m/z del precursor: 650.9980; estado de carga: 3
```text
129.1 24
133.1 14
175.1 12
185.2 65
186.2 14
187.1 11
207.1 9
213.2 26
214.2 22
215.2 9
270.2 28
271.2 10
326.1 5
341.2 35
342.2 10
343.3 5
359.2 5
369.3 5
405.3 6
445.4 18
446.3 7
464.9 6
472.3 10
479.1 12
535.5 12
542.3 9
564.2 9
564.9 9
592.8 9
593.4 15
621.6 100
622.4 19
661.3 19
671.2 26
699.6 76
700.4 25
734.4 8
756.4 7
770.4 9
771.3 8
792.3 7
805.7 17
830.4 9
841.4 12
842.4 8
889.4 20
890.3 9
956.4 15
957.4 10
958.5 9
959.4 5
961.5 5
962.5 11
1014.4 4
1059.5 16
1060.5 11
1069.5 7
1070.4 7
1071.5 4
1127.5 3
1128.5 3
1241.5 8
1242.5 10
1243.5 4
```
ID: [Acetyl]-MPRGSRWGSQGVGQHLR
Certainty: 90%
Mods: acetylation on the N-terminus | Intensity explained: 34% | Taxon: Mus musculus | Measured neutral mass: 1949.972 Da
Matched peaks: [(175.1, "y1"), (213.2, "y3²⁺"), (270.2, "y2-H2O"), (621.6, "b11²⁺"), (671.2, "b12²⁺"), (699.6, "b13²⁺"), (734.4, "y13²⁺"), (841.4, "y15²⁺"), (889.4, "y16²⁺ or b16²⁺"), (1242.5, "b11"), (1243.5, "b11+i")]

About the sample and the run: Protein cleavage by trypsin. The mass spectrometer used was Orbitrap Fusion, with HCD as the fragmentation method. Fragments were measured at unit resolution, so match them within 0.5 m/z.